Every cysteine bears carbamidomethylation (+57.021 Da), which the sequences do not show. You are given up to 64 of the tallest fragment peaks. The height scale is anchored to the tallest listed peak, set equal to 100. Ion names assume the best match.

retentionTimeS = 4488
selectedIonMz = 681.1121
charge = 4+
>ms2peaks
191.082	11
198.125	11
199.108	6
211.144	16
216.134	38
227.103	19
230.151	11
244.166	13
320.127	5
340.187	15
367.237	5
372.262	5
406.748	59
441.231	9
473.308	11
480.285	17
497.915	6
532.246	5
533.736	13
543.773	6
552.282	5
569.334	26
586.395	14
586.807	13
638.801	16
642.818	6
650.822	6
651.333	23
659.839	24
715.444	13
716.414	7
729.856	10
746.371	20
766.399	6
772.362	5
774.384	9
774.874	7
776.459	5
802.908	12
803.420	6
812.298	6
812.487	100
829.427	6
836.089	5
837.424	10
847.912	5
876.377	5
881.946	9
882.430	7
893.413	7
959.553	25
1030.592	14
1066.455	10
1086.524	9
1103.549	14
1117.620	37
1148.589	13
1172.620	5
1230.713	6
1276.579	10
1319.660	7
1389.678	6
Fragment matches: 244.166: y2 | 372.262: y3 | 473.308: y4 | 586.395: y5 | 715.444: y6 | 812.487: y7 | 406.748: y7 2+ | 959.553: y8 | 480.285: y8 2+ | 1030.592: y9 | 1117.620: y10 | 1230.713: y11 | 1148.589: y20 2+ | 216.134: b2 | 1172.620: b11 | 586.807: b11 2+ | 651.333: b12 2+ | 746.371: b13 2+ | 497.915: b13 3+ | 802.908: b14 2+ | 881.946: b16 2+ | 766.399: y13-H2O 2+ | 198.125: b2-H2O | 199.108: b2-NH3 | 642.818: b12-NH3 2+ | 837.424: b15-H2O 2+ | 211.144: internal-PL | 227.103: internal-PE | 230.151: internal-TK | 320.127: internal-EW(+3.99) | 340.187: internal-PEI | 569.334: internal-PEITK
Top hit: SKPLPSPHAEQEW(+3.99)ISAFPEITKPK [90%]
Modified residues: oxidation to kynurenine on W13 | Theoretical neutral mass: 2720.4174 Da | Precursor error: +0.7 ppm | Matched intensity: 70% | Backbone bonds with an ion: 14 of 23 | Source protein: Vitellogenin (RvY_01073-1, A0A1D1UL42) | Residues: 23-46 | Taxon: Ramazzottius varieornatus

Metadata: Organisms in this study: Ramazzottius varieornatus and Hypsibius exemplaris. Experimental condition: material: storage cells; treatment: starved 48 h. The protease here was trypsin. Which instrument and fragmentation? Orbitrap Exploris 480 and HCD.